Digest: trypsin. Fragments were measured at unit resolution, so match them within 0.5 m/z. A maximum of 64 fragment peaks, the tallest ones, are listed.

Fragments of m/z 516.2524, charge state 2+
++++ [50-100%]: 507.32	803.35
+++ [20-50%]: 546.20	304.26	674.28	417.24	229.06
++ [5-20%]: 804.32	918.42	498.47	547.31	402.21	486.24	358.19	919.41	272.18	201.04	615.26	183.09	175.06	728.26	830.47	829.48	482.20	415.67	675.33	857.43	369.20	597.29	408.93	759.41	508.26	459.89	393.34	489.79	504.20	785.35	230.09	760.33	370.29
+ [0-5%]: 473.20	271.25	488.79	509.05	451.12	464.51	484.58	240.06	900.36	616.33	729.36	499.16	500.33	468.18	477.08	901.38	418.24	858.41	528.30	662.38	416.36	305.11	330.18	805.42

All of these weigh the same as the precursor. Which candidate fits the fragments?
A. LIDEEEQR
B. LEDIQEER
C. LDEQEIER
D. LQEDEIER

Answer: C, LDEQEIER. Matching the b and y ions to the spectrum gives 6 for A, 8 for B, 15 for C and 10 for D.

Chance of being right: 0.99
Peak labels: y1 175.06 | a2 201.04 | b2 229.06 | y2 304.26 | a3 330.18 | b3 358.19 | y6 2+ 402.21 | y3 417.24 | y3 M+1 418.24 | b4-H2O 468.18 | b4 486.24 | p-H2O 2+ 507.32 | y4-H2O 528.30 | y4 546.20 | y4 M+1 547.31 | b5-H2O 597.29 | b5 615.26 | b5 M+1 616.33 | y5 674.28 | y5 M+1 675.33 | b6 728.26 | b6 M+1 729.36 | y6-H2O 785.35 | y6 803.35 | y6 M+1 804.32 | b7 857.43 | b7 M+1 858.41 | y7-H2O 900.36 | y7 918.42 | y7 M+1 919.41